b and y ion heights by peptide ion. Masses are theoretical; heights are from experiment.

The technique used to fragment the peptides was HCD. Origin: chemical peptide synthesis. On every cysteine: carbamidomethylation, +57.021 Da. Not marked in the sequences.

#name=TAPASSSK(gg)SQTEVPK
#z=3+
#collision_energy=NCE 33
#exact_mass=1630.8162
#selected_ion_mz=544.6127
1362.69 2 <y12>
1291.65 6 <y11>
1204.62 5 <y10>
1030.55 5 <y8>
788.41 34 <y7>
765.89 1 <y14^2>
730.37 64 <y13^2>
701.38 11 <y6>
681.85 10 <y12^2>
646.33 10 <y11^2>
602.81 3 <y10^2>
573.32 23 <y5>
515.78 3 <y8^2>
472.28 7 <y4>
394.71 2 <y7^2>
343.23 13 <y3>
244.17 100 <y2>
173.09 32 <b2>
147.11 8 <y1>

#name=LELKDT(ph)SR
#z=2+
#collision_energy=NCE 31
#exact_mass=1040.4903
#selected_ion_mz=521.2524
928.41 5 <y7>
799.37 43 <y6>
686.29 26 <y5>
599.34 7 <b5>
558.19 20 <y4>
464.71 14 <y7^2>
400.19 56 <y6^2>
356.22 6 <b3>
343.65 12 <y5^2>
262.15 52 <y2>
243.13 100 <b2>
175.12 22 <y1>

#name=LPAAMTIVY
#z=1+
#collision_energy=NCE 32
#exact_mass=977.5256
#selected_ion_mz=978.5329
797.46 5 <b8>
698.39 21 <b7>
585.31 100 <b6>
484.26 40 <b5>
353.22 79 <b4>
282.18 44 <b3>
281.15 9 <y2>
211.14 25 <b2>